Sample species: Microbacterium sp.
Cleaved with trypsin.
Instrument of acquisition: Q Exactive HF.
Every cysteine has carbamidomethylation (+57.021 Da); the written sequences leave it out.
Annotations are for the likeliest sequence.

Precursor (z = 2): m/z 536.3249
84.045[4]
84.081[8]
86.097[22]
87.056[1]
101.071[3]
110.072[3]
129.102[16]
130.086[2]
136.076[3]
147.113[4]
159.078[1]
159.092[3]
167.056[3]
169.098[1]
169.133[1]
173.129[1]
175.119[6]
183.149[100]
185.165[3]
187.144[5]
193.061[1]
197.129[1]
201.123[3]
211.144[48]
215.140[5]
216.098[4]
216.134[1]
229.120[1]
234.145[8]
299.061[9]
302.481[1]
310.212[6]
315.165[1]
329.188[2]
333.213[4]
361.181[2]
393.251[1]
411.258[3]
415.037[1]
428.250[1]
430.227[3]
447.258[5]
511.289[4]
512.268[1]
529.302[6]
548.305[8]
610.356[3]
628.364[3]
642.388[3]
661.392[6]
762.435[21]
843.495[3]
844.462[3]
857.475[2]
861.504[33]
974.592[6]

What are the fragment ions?
y1+ +K: 147.11
y2+ +S: 234.15
y3+ +V: 333.21
y4+ +N: 447.26
y5+ +T: 548.31
y6+ +L: 661.39
y7+ +T: 762.44
y8+ +V: 861.50
y9+ +I: 974.59
b2+ +PI: 211.14
b3+ +V: 310.21
b4+ +T: 411.26
y1-H2O+: 129.10
y1-NH3+: 130.09
y2-H2O+: 216.13
y4-NH3+: 430.23
y8-H2O+: 843.50
b4-H2O+: 393.25
a2+: 183.15
VT-CO internal: 173.13
TL-CO internal: 187.14
TL-H2O internal: 197.13
VT internal: 201.12
TL internal: 215.14
TN internal: 216.10
TNV internal: 315.17
LTNV internal: 428.25
imm(K-NH3): 84.08
imm(L/I): 86.10
imm(N): 87.06

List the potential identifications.
PIVTLTNVSK
Conf.: 0.99
Alternative assignments: none in contention